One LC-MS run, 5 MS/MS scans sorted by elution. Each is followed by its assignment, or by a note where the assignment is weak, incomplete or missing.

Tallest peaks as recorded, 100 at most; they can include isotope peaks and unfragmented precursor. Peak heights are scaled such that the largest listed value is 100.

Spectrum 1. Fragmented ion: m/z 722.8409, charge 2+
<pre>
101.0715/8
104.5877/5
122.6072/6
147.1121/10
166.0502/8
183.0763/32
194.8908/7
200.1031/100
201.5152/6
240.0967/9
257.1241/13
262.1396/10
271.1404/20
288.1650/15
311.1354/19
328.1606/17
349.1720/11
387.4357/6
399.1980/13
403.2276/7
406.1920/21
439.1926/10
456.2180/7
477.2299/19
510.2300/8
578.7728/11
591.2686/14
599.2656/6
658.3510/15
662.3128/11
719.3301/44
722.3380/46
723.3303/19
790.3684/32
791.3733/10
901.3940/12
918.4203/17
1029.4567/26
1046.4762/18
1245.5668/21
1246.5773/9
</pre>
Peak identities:
  147.1121 y1
  262.1396 y2
  349.1720 y3
  406.1920 y4
  477.2299 y5
  591.2686 y6
  662.3128 y7
  719.3301 y8
  790.3684 y9
  918.4203 y10
  1046.4762 y11
  1245.5668 y13
  200.1031 b2
  271.1404 b3
  399.1980 b4
  901.3940 y10-17
  1029.4567 y11-17
  578.7728 y12-18^2
  183.0763 b2-17
  510.2300 b5-17
  257.1241 internal QQ
  328.1606 internal QAQ
  456.2180 internal QAQQ
  101.0715 Imm-Q
  791.3733 y9+i
  1246.5773 y13+i
Best candidate: AQAQQQAGANAGSDK - 99%
Cleavages seen: 13 of 14

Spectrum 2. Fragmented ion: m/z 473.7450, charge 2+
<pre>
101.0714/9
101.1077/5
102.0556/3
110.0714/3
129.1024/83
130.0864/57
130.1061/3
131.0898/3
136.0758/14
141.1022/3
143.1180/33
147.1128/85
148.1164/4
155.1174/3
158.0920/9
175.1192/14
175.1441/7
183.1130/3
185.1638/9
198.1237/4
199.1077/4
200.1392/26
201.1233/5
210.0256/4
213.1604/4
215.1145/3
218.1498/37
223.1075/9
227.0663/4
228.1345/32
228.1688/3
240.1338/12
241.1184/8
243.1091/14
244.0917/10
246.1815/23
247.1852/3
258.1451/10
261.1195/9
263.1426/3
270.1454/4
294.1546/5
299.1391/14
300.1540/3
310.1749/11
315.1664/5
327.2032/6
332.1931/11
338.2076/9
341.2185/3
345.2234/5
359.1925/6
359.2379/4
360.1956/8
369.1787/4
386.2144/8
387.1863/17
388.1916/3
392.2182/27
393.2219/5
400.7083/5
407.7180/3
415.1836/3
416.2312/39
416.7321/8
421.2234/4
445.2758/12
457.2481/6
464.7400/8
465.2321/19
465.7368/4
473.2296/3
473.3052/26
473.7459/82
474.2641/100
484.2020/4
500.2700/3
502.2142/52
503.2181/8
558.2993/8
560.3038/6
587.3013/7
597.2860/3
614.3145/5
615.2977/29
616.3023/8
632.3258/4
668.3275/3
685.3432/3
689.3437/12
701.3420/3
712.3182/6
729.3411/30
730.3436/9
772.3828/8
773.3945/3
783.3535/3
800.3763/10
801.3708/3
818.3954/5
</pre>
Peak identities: none made
Best candidate: no confident match

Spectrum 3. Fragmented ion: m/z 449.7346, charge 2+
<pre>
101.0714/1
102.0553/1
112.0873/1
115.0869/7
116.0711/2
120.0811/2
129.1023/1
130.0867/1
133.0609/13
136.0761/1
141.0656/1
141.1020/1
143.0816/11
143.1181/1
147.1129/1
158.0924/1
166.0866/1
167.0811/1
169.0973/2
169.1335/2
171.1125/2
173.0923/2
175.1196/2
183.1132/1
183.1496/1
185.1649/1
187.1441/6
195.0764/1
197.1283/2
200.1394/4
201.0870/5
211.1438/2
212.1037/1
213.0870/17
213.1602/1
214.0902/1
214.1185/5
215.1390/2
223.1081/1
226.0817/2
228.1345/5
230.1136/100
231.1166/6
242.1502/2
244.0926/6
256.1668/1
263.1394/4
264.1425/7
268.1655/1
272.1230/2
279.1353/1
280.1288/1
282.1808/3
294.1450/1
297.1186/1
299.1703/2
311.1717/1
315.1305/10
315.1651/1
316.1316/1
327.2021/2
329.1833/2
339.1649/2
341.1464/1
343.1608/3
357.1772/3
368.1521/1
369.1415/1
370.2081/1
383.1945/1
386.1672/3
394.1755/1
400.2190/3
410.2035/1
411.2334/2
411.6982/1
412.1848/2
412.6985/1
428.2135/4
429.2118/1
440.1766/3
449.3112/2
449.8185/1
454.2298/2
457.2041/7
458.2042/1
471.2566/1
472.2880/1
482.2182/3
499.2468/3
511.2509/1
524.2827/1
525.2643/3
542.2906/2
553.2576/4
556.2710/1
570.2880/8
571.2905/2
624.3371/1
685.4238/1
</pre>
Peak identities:
  133.0609 y1
  230.1136 y2
  329.1833 y3
  143.0816 b2
  214.1185 b3
  343.1608 b4
  457.2041 b5
  570.2880 b6
  212.1037 y2-18
  213.0870 y2-17
  311.1717 y3-18
  440.1766 b5-17
  553.2576 b6-17
  115.0869 a2
  315.1651 a4
  429.2118 a5
  542.2906 a6
  169.1335 internal VP-28
  173.0923 internal AE-28
  185.1649 internal IV-28
  197.1283 internal VP
  200.1394 internal NI-28
  201.0870 internal AE
  213.1602 internal IV
  226.0817 internal EN-18
  228.1345 internal NI
  244.0926 internal EN
  272.1230 internal AAE
  297.1186 internal AEN-18
  315.1305 internal AEN
  327.2021 internal NIV
  339.1649 internal ENI-18
  357.1772 internal ENI
  386.1672 internal AAEN
  428.2135 internal AENI
  102.0553 Imm-E
  214.0902 y2-17+i
  231.1166 y2+i
  316.1316 internal AEN+i
  458.2042 b5+i
  571.2905 b6+i
Best candidate: AAAENIVPN - 99%
Cleavages seen: 7 of 8

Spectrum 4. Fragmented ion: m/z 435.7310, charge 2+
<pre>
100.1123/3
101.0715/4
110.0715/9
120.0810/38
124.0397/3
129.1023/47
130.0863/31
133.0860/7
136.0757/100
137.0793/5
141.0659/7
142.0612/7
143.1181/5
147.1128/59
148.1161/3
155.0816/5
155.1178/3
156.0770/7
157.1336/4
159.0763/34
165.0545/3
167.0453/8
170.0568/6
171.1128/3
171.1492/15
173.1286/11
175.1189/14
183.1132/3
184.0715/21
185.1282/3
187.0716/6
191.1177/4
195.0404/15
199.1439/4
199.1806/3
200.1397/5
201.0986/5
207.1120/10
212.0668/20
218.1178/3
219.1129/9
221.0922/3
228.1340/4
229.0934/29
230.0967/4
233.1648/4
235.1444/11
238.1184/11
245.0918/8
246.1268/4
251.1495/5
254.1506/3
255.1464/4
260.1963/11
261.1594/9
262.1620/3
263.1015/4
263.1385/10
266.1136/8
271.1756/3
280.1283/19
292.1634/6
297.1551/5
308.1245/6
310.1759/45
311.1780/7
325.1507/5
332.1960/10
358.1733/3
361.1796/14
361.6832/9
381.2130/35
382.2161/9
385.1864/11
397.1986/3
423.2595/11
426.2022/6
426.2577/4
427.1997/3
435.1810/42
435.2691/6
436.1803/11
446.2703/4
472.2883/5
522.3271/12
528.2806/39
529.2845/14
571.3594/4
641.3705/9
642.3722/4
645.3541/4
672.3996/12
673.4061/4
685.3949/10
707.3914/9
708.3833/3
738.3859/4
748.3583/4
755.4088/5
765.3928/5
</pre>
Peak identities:
  147.1128 y1
  310.1759 y2
  381.2130 y3
  528.2806 y4
  641.3705 y5
  755.4088 y6
  229.0934 b2
  129.1023 y1-18
  130.0863 y1-17
  292.1634 y2-18
  738.3859 y6-17
  212.0668 b2-17
  325.1507 b3-17
  201.0986 a2
  191.1177 internal FA-28
  200.1397 internal NI-28
  219.1129 internal FA
  228.1340 internal NI
  233.1648 internal IF-28
  261.1594 internal IF
  332.1960 internal IFA
  120.0810 Imm-F
  136.0757 Imm-Y
  137.0793 Imm-Y+i
  148.1161 y1+i
  230.0967 b2+i
  262.1620 internal IF+i
  311.1780 y2+i
  382.2161 y3+i
  529.2845 y4+i
  642.3722 y5+i
Best candidate: NNIFAYK picked at isotope +1 - 99%
Cleavages seen: 6 of 6

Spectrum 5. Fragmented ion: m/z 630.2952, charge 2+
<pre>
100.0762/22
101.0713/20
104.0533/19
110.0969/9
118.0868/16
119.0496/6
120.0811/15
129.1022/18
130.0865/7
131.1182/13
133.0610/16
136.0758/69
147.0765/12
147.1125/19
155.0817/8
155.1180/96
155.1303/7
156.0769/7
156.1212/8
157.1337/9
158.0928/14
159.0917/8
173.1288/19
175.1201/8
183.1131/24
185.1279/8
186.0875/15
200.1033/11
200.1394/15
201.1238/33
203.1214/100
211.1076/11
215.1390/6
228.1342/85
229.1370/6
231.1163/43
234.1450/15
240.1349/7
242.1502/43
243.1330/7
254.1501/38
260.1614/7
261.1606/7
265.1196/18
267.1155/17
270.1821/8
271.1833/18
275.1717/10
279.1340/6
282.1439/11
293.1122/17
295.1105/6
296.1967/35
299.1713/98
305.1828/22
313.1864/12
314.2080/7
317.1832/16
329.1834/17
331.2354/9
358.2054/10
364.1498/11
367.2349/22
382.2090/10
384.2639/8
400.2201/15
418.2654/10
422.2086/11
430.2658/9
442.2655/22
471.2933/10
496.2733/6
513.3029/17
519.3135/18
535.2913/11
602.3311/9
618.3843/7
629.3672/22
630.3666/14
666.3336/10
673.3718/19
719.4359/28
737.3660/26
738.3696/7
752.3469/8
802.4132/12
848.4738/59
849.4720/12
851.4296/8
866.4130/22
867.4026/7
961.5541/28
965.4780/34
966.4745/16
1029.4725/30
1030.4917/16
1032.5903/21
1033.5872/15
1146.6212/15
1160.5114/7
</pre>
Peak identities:
  147.1125 y1
  275.1717 y3
  422.2086 y4
  535.2913 y5
  666.3336 y6
  737.3660 y7
  866.4130 y8
  1029.4725 y9
  1160.5114 y10
  231.1163 b2
  129.1022 y1-18
  130.0865 y1-17
  200.1394 y2-18
  201.1238 y2-17
  471.2933 y5-64
  602.3311 y6-64
  673.3718 y7-64
  802.4132 y8-64
  965.4780 y9-64
  203.1214 a2
  364.1498 internal YEA
  104.0533 Imm-M
  136.0758 Imm-Y
  738.3696 y7+i
  966.4745 y9-64+i
Best candidate: VMYEAMLM[Oxidation]GAK - 99%
Cleavages seen: 9 of 10

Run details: The peptides result from digestion with trypsin. MS/MS on Q Exactive HF, fragmentation by HCD.